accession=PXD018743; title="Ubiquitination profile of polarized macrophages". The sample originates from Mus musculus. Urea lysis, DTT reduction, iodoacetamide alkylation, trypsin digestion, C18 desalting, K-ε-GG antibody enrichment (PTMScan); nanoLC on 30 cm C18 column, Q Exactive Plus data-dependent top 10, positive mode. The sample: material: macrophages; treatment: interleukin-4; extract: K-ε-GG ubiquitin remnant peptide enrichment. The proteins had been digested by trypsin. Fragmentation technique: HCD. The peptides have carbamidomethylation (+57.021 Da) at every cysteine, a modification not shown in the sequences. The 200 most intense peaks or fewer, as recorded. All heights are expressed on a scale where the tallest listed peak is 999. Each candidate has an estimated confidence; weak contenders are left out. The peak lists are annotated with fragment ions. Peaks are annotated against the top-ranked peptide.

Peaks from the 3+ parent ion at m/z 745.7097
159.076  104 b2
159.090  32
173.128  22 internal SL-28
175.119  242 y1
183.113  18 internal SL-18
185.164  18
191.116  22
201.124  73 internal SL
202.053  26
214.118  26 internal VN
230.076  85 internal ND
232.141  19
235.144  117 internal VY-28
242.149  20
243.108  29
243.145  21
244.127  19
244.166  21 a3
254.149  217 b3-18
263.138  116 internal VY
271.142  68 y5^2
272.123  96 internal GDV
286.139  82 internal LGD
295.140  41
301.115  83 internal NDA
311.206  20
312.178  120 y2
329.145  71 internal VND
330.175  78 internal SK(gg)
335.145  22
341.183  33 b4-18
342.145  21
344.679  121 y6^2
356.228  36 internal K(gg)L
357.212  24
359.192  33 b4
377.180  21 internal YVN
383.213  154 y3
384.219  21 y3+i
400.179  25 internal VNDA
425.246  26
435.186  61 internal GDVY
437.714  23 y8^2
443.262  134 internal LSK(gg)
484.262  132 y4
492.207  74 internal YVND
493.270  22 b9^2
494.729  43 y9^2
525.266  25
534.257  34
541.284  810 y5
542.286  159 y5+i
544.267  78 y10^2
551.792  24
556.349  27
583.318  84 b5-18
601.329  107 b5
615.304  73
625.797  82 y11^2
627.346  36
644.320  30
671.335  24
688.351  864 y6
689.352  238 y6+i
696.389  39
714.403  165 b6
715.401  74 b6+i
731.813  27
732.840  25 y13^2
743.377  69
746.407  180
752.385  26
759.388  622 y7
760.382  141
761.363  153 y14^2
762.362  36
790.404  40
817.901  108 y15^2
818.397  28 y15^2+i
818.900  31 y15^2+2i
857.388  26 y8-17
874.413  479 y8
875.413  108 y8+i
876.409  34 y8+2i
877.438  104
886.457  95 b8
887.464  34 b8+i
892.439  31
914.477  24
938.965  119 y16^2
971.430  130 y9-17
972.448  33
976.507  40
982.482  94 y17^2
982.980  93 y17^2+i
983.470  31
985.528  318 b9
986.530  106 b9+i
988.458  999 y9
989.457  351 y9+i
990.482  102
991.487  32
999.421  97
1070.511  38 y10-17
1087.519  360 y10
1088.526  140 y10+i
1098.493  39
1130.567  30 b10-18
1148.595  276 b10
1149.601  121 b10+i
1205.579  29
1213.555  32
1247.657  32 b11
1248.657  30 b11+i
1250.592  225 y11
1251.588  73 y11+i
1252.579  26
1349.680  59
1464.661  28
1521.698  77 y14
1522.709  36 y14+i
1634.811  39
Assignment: ASLSK(gg)LGDVYVNDAFGTAHR (confident, 99%)
Modified residues: a diglycine remnant of ubiquitin on K5 | Share of listed intensity explained: 85% | Bonds covered: 18 of 19 | Precursor neutral mass: 2234.107 Da | Residues the ladder does not order: A1-S2